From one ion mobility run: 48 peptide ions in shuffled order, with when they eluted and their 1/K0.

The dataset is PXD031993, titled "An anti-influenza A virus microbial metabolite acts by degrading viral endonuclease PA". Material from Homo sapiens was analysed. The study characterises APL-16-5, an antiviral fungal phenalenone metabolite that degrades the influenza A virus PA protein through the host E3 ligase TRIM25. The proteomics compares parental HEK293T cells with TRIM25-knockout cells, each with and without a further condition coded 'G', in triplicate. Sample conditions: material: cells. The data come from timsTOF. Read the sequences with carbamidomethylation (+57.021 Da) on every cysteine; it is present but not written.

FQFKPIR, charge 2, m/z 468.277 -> 1/K0 0.810, RT 28.7 min
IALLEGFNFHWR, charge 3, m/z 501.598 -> 1/K0 0.826, RT 76.6 min
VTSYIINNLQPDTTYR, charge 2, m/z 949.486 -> 1/K0 1.151, RT 52.0 min
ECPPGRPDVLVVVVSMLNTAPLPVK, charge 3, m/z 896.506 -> 1/K0 1.137, RT 89.6 min
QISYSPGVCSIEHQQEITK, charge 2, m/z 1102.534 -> 1/K0 1.212, RT 33.8 min
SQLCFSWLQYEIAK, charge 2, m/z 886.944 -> 1/K0 1.131, RT 78.1 min
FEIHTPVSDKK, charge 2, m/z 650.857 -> 1/K0 0.962, RT 19.8 min
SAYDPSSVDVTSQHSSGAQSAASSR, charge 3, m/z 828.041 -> 1/K0 0.955, RT 19.2 min
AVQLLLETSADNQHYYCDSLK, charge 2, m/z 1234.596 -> 1/K0 1.299, RT 53.5 min
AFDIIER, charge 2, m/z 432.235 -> 1/K0 0.796, RT 37.5 min
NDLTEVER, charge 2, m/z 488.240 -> 1/K0 0.825, RT 15.7 min
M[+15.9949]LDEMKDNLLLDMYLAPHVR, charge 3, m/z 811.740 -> 1/K0 1.065, RT 73.3 min
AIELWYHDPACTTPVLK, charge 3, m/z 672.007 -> 1/K0 0.887, RT 57.5 min
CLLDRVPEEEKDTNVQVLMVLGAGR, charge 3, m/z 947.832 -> 1/K0 1.055, RT 67.5 min
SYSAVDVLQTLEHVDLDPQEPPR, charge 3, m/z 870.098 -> 1/K0 0.964, RT 81.9 min
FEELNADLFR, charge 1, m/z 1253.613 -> 1/K0 0.886, RT 58.4 min
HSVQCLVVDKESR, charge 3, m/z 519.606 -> 1/K0 0.848, RT 12.0 min
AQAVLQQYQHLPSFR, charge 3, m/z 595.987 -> 1/K0 0.837, RT 46.5 min
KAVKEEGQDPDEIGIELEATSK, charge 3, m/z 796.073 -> 1/K0 0.942, RT 35.2 min
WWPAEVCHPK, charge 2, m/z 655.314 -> 1/K0 0.972, RT 36.3 min
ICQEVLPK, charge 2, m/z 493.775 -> 1/K0 0.850, RT 21.6 min
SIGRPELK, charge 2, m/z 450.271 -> 1/K0 0.834, RT 11.0 min
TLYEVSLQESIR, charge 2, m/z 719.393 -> 1/K0 1.022, RT 42.2 min
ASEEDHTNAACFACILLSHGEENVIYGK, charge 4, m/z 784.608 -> 1/K0 0.970, RT 68.7 min
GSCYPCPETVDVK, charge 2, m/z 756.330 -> 1/K0 1.022, RT 28.2 min
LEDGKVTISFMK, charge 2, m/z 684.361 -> 1/K0 0.999, RT 41.4 min
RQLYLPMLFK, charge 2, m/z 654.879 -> 1/K0 0.976, RT 63.2 min
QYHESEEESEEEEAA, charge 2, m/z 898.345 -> 1/K0 1.067, RT 9.5 min
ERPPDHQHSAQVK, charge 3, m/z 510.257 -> 1/K0 0.797, RT 6.2 min
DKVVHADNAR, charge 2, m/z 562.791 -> 1/K0 0.882, RT 6.0 min
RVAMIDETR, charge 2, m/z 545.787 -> 1/K0 0.892, RT 13.2 min
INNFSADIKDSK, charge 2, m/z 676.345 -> 1/K0 1.009, RT 19.4 min
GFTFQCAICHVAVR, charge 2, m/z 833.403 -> 1/K0 1.114, RT 51.6 min
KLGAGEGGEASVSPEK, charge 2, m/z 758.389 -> 1/K0 1.026, RT 9.7 min
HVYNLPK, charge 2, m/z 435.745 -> 1/K0 0.832, RT 12.4 min
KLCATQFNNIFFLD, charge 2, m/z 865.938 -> 1/K0 1.101, RT 80.0 min
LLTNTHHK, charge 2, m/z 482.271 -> 1/K0 0.847, RT 5.9 min
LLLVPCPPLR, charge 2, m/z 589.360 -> 1/K0 0.915, RT 64.2 min
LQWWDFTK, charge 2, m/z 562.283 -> 1/K0 0.865, RT 67.9 min
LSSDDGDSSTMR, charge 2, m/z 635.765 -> 1/K0 0.928, RT 8.2 min
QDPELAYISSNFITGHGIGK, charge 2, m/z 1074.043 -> 1/K0 1.292, RT 67.0 min
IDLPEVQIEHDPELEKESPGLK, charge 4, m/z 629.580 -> 1/K0 0.922, RT 51.8 min
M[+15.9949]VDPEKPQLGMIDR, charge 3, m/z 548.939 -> 1/K0 0.828, RT 33.0 min
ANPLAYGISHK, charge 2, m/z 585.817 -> 1/K0 0.954, RT 24.1 min
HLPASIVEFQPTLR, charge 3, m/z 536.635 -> 1/K0 0.880, RT 55.1 min
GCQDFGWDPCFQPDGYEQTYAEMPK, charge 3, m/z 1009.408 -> 1/K0 1.044, RT 71.0 min
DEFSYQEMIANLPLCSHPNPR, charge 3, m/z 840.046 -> 1/K0 0.927, RT 74.5 min
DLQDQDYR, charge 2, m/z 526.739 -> 1/K0 0.865, RT 12.6 min